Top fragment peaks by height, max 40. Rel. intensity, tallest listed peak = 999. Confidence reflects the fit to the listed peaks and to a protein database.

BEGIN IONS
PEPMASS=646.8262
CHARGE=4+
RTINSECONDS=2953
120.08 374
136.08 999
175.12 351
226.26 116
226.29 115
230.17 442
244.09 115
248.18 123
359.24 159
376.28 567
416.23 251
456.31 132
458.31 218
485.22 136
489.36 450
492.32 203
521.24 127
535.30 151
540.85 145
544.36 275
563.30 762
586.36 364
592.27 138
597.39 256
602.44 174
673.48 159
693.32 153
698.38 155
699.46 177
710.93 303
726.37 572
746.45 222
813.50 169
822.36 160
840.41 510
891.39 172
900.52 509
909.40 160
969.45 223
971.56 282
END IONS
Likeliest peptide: [TMT6plex]-C[Carbamidomethyl]MATESVDGELSGC[Carbamidomethyl]NAAILK[TMT6plex] - 0.90
Modifications: a TMT 6/10/11-plex tag on the N-terminus, carbamidomethylation on C1, carbamidomethylation on C14 and a TMT 6/10/11-plex tag on K20
Chemical formula: C101[13C]8H184N26[15N]2O37S3
Calculated mass: 2583.2748 Da
Mass error: +0.3 ppm
Bond coverage: 9 of 19
From protein: Histone-lysine N-methyltransferase EHMT2 (EHMT2, Q96KQ7)
Species: Homo sapiens
Order not fixed by the main ion series: C1-M2, V7-A16
Peak annotations: 230.17 [cleaved tag]; 359.24 [y1-17]; 376.28 [y1]; 489.36 [y2]; 521.24 [b2]; 592.27 [b3]; 602.44 [y3]; 673.48 [y4]; 693.32 [b4]; 822.36 [b5]; 891.39 [b6-18]; 909.40 [b6]

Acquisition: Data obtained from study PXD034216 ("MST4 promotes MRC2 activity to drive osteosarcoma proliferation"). The sample comes from Homo sapiens. Sample conditions: strain: SaOS-2; material: osteosarcoma cells; tmt mix: MST4 overexpression and empty vector control, three replicates each. enzyme=trypsin. The peptide ions were fragmented by HCD; the mass spectrometer was Orbitrap Fusion.